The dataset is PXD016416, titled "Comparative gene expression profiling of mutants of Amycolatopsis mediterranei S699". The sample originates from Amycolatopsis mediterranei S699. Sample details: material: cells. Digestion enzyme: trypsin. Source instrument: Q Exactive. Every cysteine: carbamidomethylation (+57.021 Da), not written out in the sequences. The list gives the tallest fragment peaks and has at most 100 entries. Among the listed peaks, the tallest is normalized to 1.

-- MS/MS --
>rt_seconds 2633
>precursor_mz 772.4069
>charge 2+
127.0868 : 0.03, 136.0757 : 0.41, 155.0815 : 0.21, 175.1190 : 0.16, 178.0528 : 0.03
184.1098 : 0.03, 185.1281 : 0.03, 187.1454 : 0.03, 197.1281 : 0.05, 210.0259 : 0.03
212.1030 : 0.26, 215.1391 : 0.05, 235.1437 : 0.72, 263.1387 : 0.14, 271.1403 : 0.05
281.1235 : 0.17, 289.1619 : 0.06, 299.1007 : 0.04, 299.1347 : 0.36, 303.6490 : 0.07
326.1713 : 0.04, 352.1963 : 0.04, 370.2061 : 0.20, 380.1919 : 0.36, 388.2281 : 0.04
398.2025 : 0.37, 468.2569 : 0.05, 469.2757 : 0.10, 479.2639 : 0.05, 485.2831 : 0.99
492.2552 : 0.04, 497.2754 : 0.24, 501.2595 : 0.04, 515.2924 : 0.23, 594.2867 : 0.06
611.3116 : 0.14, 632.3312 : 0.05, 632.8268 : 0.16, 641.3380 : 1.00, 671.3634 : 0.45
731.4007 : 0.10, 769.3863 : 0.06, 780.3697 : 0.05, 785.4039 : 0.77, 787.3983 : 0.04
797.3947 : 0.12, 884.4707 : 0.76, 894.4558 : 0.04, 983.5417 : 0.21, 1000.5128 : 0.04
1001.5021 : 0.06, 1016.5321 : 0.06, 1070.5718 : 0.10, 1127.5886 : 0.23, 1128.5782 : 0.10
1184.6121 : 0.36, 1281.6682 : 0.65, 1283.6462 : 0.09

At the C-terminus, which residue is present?
The residue is arginine (R).

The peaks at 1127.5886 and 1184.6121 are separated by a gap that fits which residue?
Observed difference: 57.0235. Matching residue: glycine (G). Residue mass: 57.0215.

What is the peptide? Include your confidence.
YVPGGSVVNWPVNR
Reliability: confident

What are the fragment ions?
175.12 → y_1
289.16 → y_2
388.23 → y_3
485.28 → y_4
671.36 → y_5
785.40 → y_6
884.47 → y_7
983.54 → y_8
1070.57 → y_9
1127.59 → y_10
1184.61 → y_11
1281.67 → y_12
641.34 → y_12^2+
263.14 → b_2
468.26 → y_4-NH3
632.33 → y_12-H2O^2+
632.83 → y_12-NH3^2+
235.14 → a_2
127.09 → int PG-CO
155.08 → int PG
197.13 → int VP
212.10 → int PGG
299.13 → int PGGS
398.20 → int PGGSV
136.08 → immonium Y

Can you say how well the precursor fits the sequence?
We calculate m/z 772.4044, so the error is +3.2 ppm.

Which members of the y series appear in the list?
y1, y2, y3, y4, y5, y6, y7, y8, y9, y10, y11 and y12.

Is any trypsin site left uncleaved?
No, none.